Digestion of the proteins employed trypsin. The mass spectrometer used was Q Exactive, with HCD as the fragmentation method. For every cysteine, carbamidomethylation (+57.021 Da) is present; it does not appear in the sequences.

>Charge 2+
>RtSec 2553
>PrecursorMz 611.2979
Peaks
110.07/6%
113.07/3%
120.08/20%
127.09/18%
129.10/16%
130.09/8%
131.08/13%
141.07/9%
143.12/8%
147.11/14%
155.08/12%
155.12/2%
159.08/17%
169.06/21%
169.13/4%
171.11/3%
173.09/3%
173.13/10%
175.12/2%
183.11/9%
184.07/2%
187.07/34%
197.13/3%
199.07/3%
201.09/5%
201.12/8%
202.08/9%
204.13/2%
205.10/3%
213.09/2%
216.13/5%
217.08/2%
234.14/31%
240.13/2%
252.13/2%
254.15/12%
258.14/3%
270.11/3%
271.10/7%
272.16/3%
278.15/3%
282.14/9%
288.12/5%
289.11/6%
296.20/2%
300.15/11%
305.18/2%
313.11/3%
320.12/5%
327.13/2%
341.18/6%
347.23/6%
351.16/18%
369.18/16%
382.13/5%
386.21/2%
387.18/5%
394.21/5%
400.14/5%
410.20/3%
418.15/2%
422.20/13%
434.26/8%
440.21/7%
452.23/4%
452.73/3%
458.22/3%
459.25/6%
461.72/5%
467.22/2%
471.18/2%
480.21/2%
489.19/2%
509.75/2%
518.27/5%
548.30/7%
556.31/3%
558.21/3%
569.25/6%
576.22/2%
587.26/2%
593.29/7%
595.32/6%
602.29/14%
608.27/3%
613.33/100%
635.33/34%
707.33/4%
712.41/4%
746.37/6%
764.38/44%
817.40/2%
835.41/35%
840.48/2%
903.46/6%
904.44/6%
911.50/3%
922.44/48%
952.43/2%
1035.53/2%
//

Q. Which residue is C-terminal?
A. Lysine, i.e. K.

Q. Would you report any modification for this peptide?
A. No, none.

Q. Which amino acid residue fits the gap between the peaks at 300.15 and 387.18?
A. Taking the difference yields 87.03, in agreement with serine (S), residue mass 87.03.

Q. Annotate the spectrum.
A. {"147.11": "y1 +K", "234.14": "y2 +S", "347.23": "y3 +I", "434.26": "y4 +S", "548.30": "y5 +N", "635.33": "y6 +S", "764.38": "y7 +E", "835.41": "y8 +A", "922.44": "y9 +S", "461.72": "y9^2", "1035.53": "y10 +L", "518.27": "y10^2", "187.07": "b2 +EG", "300.15": "b3 +L", "387.18": "b4 +S", "458.22": "b5 +A", "587.26": "b6 +E", "129.10": "y1-H2O", "130.09": "y1-NH3", "216.13": "y2-H2O", "746.37": "y7-H2O", "817.40": "y8-H2O", "169.06": "b2-H2O", "282.14": "b3-H2O", "369.18": "b4-H2O", "440.21": "b5-H2O", "569.25": "b6-H2O", "159.08": "a2", "272.16": "a3", "602.29": "p-H2O^2", "143.12": "internal GL-CO", "171.11": "internal GL", "173.09": "internal AE-CO", "173.13": "internal LS-CO", "183.11": "internal LS-H2O", "184.07": "internal SN-H2O", "199.07": "internal ES-H2O", "201.09": "internal AE", "201.12": "internal LS", "202.08": "internal SN", "217.08": "internal ES", "240.13": "internal GLS-H2O", "258.14": "internal GLS", "270.11": "internal SAE-H2O", "271.10": "internal SNS-H2O", "288.12": "internal SAE", "289.11": "internal SNS"}

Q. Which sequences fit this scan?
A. EGLSAESNSISK (firm, 99%)